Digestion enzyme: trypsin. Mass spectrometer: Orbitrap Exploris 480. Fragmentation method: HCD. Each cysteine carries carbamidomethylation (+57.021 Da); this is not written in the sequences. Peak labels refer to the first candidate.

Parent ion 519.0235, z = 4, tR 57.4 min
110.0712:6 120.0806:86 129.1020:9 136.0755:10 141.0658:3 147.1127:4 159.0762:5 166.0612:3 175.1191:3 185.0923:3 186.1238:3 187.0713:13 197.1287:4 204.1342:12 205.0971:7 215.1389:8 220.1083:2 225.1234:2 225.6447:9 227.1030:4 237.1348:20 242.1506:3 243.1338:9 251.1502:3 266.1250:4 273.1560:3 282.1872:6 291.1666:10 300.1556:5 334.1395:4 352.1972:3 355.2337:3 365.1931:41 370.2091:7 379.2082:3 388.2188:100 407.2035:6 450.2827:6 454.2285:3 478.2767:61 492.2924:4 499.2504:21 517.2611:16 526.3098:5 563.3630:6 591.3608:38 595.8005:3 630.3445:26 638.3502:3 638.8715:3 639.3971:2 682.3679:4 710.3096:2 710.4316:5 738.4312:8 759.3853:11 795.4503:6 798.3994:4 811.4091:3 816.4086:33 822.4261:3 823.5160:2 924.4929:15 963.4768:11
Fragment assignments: y1 +R = 175.1191, y4 +LTH = 526.3098, y5 +I = 639.3971, y6 +A = 710.4316, y7 +I = 823.5160, y11²⁺ = 638.8715, b2 +LH = 251.1502, b7 = 710.3096, a3 = 352.1972, immonium H = 110.0712
Suggested sequence: LHEGDTGSPEVQIAILTHR, strong
Mods: none
Molecular formula: C89H145N27O30
Theoretical neutral mass: 2072.0651 Da
Precursor error: -0.1 ppm
Share of listed intensity explained: 5%
Measured neutral mass: 2072.065 Da
Likely also present: VHQIIFGELEPSGK, 3+, precursor 518.62. Ions: y1 = 147.1127, y2 = 204.1342, b2 = 237.1348, y3 = 291.1666, b3 = 365.1931, y4 = 388.2188, b4 = 478.2767, y5 = 517.2611, b5 = 591.3608, y6 = 630.3445, b6 = 738.4312, y7 = 759.3853, b7 = 795.4503, y8 = 816.4086, b8 = 924.4929, y9 = 963.4768